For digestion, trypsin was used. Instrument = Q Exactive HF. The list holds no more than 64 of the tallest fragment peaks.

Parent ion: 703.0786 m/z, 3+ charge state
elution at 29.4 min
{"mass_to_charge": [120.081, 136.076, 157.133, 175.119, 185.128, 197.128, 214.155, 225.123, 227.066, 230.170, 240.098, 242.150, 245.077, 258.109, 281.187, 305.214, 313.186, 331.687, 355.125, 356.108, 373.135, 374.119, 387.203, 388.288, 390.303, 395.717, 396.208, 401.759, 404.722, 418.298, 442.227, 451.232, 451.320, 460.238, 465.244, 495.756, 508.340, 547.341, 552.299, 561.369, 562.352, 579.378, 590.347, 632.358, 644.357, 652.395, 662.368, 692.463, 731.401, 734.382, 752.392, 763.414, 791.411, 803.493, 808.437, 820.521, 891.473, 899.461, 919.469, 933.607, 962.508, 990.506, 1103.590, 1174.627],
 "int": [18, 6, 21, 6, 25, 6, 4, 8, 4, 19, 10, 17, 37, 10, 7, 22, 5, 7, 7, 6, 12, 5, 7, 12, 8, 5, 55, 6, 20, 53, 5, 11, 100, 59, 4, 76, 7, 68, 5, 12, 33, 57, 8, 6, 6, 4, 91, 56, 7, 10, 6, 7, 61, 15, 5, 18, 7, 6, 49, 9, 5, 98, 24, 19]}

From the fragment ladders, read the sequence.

Precursor m/z 703.0786, charge 3+, neutral mass 2106.214 Da.

y ions read from the C-terminal end; the starting point is water plus a proton (19.018):
y1 451.320: +432.302 = K(+304.21)
y2 579.378: +128.058 = Q
y3 692.463: +113.085 = L/I
y4 820.521: +128.058 = Q
y5 933.607: +113.086 = L/I
Last y -> MH+ (whole peptide): 1173.61 = an unread stretch

In the b series, reading runs from the N-terminus and begins at a proton (1.007):
b1 418.298: +417.291 = L/I with the terminal +304.21
b2 547.341: +129.043 = E
b3 662.368: +115.027 = D
b4 791.411: +129.043 = E
b5 919.469: +128.058 = Q
b6 990.506: +71.037 = A
b7 1103.590: +113.084 = L/I
b8 1174.627: +71.037 = A

The peptide assignment is (+304.21)-IEDEQALALQLQK(+304.21), for which the calculated mass is 2106.218 Da. The masses do not tell L from I, so that choice is not read from the ladders.

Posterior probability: 0.99
Marked peaks:
| m/z | ion |
|---|---|
| 451.320 | y(1) |
| 579.378 | y(2) |
| 692.463 | y(3) |
| 820.521 | y(4) |
| 933.607 | y(5) |
| 418.298 | b(1) |
| 547.341 | b(2) |
| 662.368 | b(3) |
| 791.411 | b(4) |
| 919.469 | b(5) |
| 990.506 | b(6) |
| 1103.590 | b(7) |
| 1174.627 | b(8) |
| 561.369 | y(2)-H2O |
| 562.352 | y(2)-NH3 |
| 803.493 | y(4)-NH3 |
| 644.357 | b(3)-H2O |
| 390.303 | a(1) |
| 763.414 | a(4) |
| 891.473 | a(5) |
| 962.508 | a(6) |
| 157.133 | internal-AL-CO |
| 185.128 | internal-AL |
| 214.155 | internal-LQ-CO |
| 227.066 | internal-ED-H2O |
| 240.098 | internal-EQ-H2O |
| 242.150 | internal-LQ |
| 245.077 | internal-ED |
| 258.109 | internal-EQ |
| 313.186 | internal-QAL |
| 355.125 | internal-DEQ-H2O |
| 356.108 | internal-EDE-H2O |
| 373.135 | internal-DEQ |
| 374.119 | internal-EDE |
| 442.227 | internal-EQAL |
| 305.214 | cleaved tag |